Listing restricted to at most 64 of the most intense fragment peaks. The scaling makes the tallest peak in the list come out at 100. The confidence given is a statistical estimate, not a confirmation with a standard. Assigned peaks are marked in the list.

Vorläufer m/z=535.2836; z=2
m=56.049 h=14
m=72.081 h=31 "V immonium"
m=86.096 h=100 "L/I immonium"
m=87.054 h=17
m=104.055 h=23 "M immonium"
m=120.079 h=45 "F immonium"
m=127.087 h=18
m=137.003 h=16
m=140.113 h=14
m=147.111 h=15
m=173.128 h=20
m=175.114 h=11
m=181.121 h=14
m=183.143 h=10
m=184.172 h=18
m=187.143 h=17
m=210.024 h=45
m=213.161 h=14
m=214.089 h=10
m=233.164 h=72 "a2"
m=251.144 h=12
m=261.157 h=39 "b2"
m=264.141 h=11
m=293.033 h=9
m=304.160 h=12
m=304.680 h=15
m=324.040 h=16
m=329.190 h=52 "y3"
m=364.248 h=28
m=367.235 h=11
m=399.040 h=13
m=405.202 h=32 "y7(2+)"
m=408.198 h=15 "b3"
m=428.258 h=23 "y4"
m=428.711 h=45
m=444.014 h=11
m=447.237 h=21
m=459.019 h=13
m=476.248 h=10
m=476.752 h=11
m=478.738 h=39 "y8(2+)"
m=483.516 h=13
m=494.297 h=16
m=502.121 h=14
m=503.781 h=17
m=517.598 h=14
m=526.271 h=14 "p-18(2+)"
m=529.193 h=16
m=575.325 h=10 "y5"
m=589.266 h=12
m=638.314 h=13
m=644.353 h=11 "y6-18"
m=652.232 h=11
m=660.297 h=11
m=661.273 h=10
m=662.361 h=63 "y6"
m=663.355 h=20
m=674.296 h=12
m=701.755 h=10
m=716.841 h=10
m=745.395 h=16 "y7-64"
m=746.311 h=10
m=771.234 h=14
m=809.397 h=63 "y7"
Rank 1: LFM(ox)SFVGPR (fairly high)
Mods: oxidation on M3
Chemical formula: C50H76N12O12S
Theoretical neutral mass: 1068.5426 Da
Precursor mass error: +9.3 ppm
Intensity explained: 48%
Precursor neutral mass: 1068.553 Da

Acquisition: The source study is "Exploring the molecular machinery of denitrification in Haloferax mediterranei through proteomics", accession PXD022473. Sample organism: Haloferax mediterranei ATCC 33500. Conditions of this sample: strain: R-4 (ATCC 33500); material: membrane fraction (detergent micelles); genotype: wild type; treatment: anaerobic with 50 mM nitrate (denitrifying); time: 6 days anaerobic incubation; medium: 20% salt water with 0.5% yeast extract; extract: Triton X-100 solubilised membrane proteins; method: reversed-phase peptide LC, positive ESI QTOF, Auto MS/MS. Proteins were digested with trypsin. MS/MS fragmentation: CID.